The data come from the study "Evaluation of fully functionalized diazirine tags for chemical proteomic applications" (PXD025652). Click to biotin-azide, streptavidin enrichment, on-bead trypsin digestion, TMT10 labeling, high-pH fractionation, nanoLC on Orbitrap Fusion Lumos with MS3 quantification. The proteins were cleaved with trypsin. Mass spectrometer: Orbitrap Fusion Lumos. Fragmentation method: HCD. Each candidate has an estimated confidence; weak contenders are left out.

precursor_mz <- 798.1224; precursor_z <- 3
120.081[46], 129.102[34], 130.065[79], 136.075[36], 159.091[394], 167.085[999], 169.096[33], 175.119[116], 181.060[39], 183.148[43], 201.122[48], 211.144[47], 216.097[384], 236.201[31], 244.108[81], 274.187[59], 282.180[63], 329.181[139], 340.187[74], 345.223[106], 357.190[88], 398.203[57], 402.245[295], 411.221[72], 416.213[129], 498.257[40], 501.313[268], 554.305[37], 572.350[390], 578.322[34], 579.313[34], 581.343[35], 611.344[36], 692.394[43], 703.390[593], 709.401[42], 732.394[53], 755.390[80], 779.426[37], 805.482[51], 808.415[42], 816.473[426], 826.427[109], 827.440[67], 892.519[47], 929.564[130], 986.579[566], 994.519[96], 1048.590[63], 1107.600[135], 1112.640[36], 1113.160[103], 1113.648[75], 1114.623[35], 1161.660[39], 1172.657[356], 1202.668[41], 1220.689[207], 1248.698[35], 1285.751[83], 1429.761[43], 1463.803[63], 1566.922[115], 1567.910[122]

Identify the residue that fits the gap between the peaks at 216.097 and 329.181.
The residue matching the gap of 113.084 is leucine or isoleucine (L/I), residue mass 113.084.

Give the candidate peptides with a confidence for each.
SQLSPLEAPALLWGLLMAVGAVR
Assignment confidence: 90%

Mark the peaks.
703.39 (y7), 986.58 (y10), 816.47 (y8), 159.09 (imm W), 572.35 (y6), 216.10 (b2), 1172.66 (y11), 402.25 (y4), 501.31 (y5), 1220.69 (b12), 329.18 (b3), 1107.60 (b11), 929.56 (y9), 416.21 (b4), 175.12 (y1), 1566.92 (y15), 826.43 (b8), 345.22 (y3), 994.52 (b10), 357.19 (int(LWG)), 1285.75 (y12), 244.11 (int(WG)), 755.39 (b7), 340.19 (int(PLE)), 411.22 (int(PLEA)), 282.18 (int(PAL)), 274.19 (y2), 398.20 (b4-H2O), 201.12 (int(LS)), 211.14 (int(PL)), 183.15 (int(PL-CO)), 808.42 (b8-H2O), 1202.67 (b12-H2O), 581.34 (int(PALLW)), 578.32 (y11-NH3++), 579.31 (int(PLEAPA)), 169.10 (int(AP))

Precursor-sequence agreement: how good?
Theory gives m/z 798.1189; the error is then +4.4 ppm.

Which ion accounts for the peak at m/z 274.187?
The signal at m/z 274.187 corresponds to y2, namely the last 2 residues (VR), charge 1+.

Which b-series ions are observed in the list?
b2, b3, b4, b7, b8, b10, b11 and b12.

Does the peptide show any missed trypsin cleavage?
Zero missed sites.